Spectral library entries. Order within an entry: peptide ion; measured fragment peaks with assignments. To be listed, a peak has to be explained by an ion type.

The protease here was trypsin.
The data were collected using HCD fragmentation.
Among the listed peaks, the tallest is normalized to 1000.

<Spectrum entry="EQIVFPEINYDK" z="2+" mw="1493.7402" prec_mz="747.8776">
<mass>147.112 185.165 199.107 213.159 219.149 227.102 228.135 230.113 240.097 241.080 244.128 245.128 247.143 250.118 258.108 262.140 278.114 340.186 353.181 371.192 374.171 393.141 425.205 439.717 452.249 454.230 470.263 473.240 487.257 513.251 513.753 522.217 539.244 610.321 617.291 652.329 732.318 781.374 861.395 878.425 1007.487 1008.461 1025.494 1124.563 1237.640</mass>
<rel>43 118 22 78 50 133 20 20 547 101 13 16 11 14 719 54 19 118 600 285 62 20 80 58 119 124 59 21 45 15 17 16 248 12 81 202 132 60 83 1000 42 66 602 304 115</rel>
<annotation>"y(1)" "int IV-28" "int PE-28" "int IV" "int VF-28" "int PE" "int IN" "a(2)" "b(2)-18" "b(2)-17" "y(2)-18" "int FP" "int VF" "int NY-28" "b(2)" "y(2)" "int NY" "int PEI" "b(3)-18" "b(3)" "int FPE" "int NYD" "y(3)" "y(7)^2" "b(4)-18" "int PEIN" "b(4)" "int VFPE" "int FPEI" "y(8)^2" "y(8)^2+i" "y(4)-17" "y(4)" "y(10)-18^2" "int PEINY" "y(5)" "int PEINYD" "y(6)" "y(7)-17" "y(7)" "y(8)-18" "y(8)-17" "y(8)" "y(9)" "y(10)"</annotation>
</Spectrum>
Estimated confidence: firm

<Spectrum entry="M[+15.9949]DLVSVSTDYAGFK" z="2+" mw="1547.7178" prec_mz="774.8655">
<mass>147.113 169.098 187.108 263.069 312.155 351.204 376.153 422.240 801.375 888.420 1074.506 1173.594</mass>
<rel>93 86 90 724 106 192 1000 189 139 184 880 199</rel>
<annotation>"y(1)" "int VS-18" "int VS" "b(2)" "b(3)-64" "y(3)" "b(3)" "y(4)" "y(7)" "y(8)" "y(10)" "y(11)"</annotation>
</Spectrum>
Estimated confidence: firm

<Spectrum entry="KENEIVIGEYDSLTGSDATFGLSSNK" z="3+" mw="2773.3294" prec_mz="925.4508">
<mass>159.076 171.112 173.129 185.165 187.071 201.123 203.066 213.160 240.134 244.092 244.129 258.145 261.155 279.098 300.154 302.172 348.121 348.188 350.135 357.176 361.136 366.129 373.135 417.207 418.198 435.220 456.245 465.160 484.208 486.218 501.230 548.304 586.322 588.302 596.304 597.288 605.325 614.314 633.803 685.388 689.326 695.371 696.355 713.383 752.393 796.393 808.459 809.441 826.467 853.440 883.491 1012.530 1021.500 1022.482 1039.504 1108.535 1126.538 1165.540 1175.595 1183.559 1266.589 1284.607 1290.629 1359.636 1377.657 1378.657 1397.695 1484.727 1490.731 1599.738</mass>
<rel>99 50 80 56 134 52 92 79 68 85 53 65 168 147 100 55 167 283 66 105 70 105 51 77 52 837 71 109 73 71 126 157 135 72 55 97 717 437 53 154 81 72 92 766 505 78 50 55 904 449 126 501 52 51 367 57 415 194 95 1000 168 902 149 278 224 249 81 112 131 55</rel>
<annotation>"int TG" "int IG" "int SL-28" "int IV-28" "int GE" "int SL" "int DS" "int IV" "b(2)-18" "int EN" "y(2)-17" "b(2)" "y(2)" "int YD" "int IGE" "int SLT" "int YDS-18" "y(3)" "int GEY" "int NEI" "int TGSD" "int YDS" "int ENE" "y(4)-18" "y(4)-17" "y(4)" "int NEIV" "int GEYD" "b(4)-17" "int ENEI" "b(4)" "y(5)" "a(5)" "b(10)^2" "b(5)-18" "b(5)-17" "y(6)" "b(5)" "y(13)-18^2" "a(6)" "b(12)^2" "b(6)-18" "b(6)-17" "b(6)" "y(7)" "b(14)^2" "b(7)-18" "b(7)-17" "b(7)" "y(8)" "b(8)" "b(9)" "y(10)-18" "y(10)-17" "y(10)" "y(11)-18" "y(11)" "y(12)-18" "b(10)" "y(12)" "y(13)-18" "y(13)" "b(11)" "b(12)-18" "b(12)" "b(12)+i" "y(14)" "y(15)" "b(13)" "y(16)"</annotation>
</Spectrum>
Estimated confidence: firm

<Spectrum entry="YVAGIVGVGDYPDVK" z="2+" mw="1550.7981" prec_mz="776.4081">
<mass>143.118 147.113 171.113 213.087 228.134 228.169 235.144 242.149 246.181 263.139 312.155 329.147 334.175 336.120 341.219 361.208 363.202 376.151 391.196 440.247 458.260 475.219 476.285 504.280 621.322 736.352 793.375 892.440 949.461 1048.528 1161.615 1218.641 1219.638 1289.681</mass>
<rel>56 97 85 138 278 29 1000 298 326 495 134 29 151 42 155 54 124 41 330 52 835 43 301 117 606 32 404 116 816 730 91 142 166 302</rel>
<annotation>"int VA-28" "y(1)" "int VA" "int PD" "int VAG" "y(2)-18" "a(2)" "int AGI" "y(2)" "b(2)" "int PDV" "int GVGD" "b(3)" "int GDY" "int VAGI" "y(3)" "a(4)" "int DYP" "b(4)" "y(4)-18" "y(4)" "int YPDV" "a(5)" "b(5)" "y(5)" "y(6)" "y(7)" "y(8)" "y(9)" "y(10)" "y(11)" "y(12)" "y(12)+i" "y(13)"</annotation>
</Spectrum>
Estimated confidence: firm

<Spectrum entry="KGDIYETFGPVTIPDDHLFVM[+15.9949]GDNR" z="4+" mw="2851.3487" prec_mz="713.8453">
<mass>155.081 169.133 173.128 175.119 187.144 197.128 201.123 213.086 215.139 251.150 253.094 254.149 280.165 289.161 298.176 301.150 328.113 355.198 366.176 386.241 404.199 414.234 461.208 465.172 544.246 549.305 552.765 577.296 578.253 608.243 610.279 643.315 645.819 654.826 667.791 684.320 688.332 706.340 707.316 707.807 716.319 725.323 740.863 772.859 789.377 790.381 807.385 823.386 823.886 854.381 872.920 903.470 921.449 926.466 936.446 954.452 967.463 993.465 1011.476 1040.525 1104.524 1105.533 1155.557 1207.604 1219.553 1290.625 1308.635 1367.631 1431.635</mass>
<rel>116 282 46 68 175 109 74 36 63 35 62 70 179 462 169 44 60 63 43 36 36 82 104 132 107 44 76 87 240 132 85 112 38 54 40 379 35 159 288 88 1000 100 45 131 259 384 347 113 157 313 39 145 76 43 87 205 185 91 549 62 50 55 36 60 46 95 59 198 217</rel>
<annotation>"int GP" "int PV-28" "int VT-28" "y(1)" "int TI-28" "int PV" "int VT" "int PD" "int TI" "int HL" "int DH" "int GPV" "int PVT-18" "y(2)" "int PVT" "b(3)" "int PDD" "int GPVT" "int DHL" "a(4)" "b(7)^2" "b(4)" "y(4)" "int PDDH" "y(9)-17^2" "a(5)" "y(9)^2" "b(5)" "int PDDHL" "y(5)" "y(10)^2" "y(6)-64" "b(12)-18^2" "b(12)^2" "y(11)^2" "y(12)-64^2" "b(6)-18" "b(6)" "y(6)" "y(12)-17^2" "y(12)^2" "int PDDHLF" "y(13)-64^2" "y(13)^2" "b(7)-18" "y(7)-64" "b(7)" "y(14)^2" "y(14)^2+i" "y(7)" "y(15)^2" "y(8)-64" "y(16)^2" "a(8)" "b(8)-18" "b(8)" "y(8)" "b(9)-18" "b(9)" "y(9)-64" "y(9)" "y(9)+i" "y(10)-64" "b(11)" "y(10)" "b(12)-18" "b(12)" "y(12)-64" "y(12)"</annotation>
</Spectrum>
Estimated confidence: firm

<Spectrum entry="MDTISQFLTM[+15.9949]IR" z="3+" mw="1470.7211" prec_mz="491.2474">
<mass>175.119 187.144 189.088 197.128 198.087 215.139 216.097 217.082 219.079 233.165 247.074 249.091 261.159 268.648 271.176 276.134 288.204 330.112 348.122 363.168 371.241 433.210 435.239 443.197 461.209 472.288 530.230 536.286 585.372 631.360 649.371 658.291 676.292 732.438 778.431 796.439 947.537</mass>
<rel>190 200 31 24 51 90 130 88 104 95 229 24 29 32 40 35 136 290 393 39 138 95 157 175 99 843 93 1000 615 36 523 49 57 387 48 249 32</rel>
<annotation>"y(1)" "int TI-28" "int DT-28" "int TI-18" "int SQ-18" "int TI" "int SQ" "int DT" "a(2)" "int FL-28" "b(2)" "int TM[+15.9949]" "int FL" "y(4)^2" "y(2)-17" "int QF" "y(2)" "b(3)-18" "b(3)" "int SQF" "y(3)-64" "a(4)" "y(3)" "b(4)-18" "b(4)" "y(4)-64" "b(5)-18" "y(4)" "y(5)-64" "y(5)-18" "y(5)" "b(6)-18" "b(6)" "y(6)-64" "y(6)-18" "y(6)" "y(8)-64"</annotation>
</Spectrum>
Estimated confidence: firm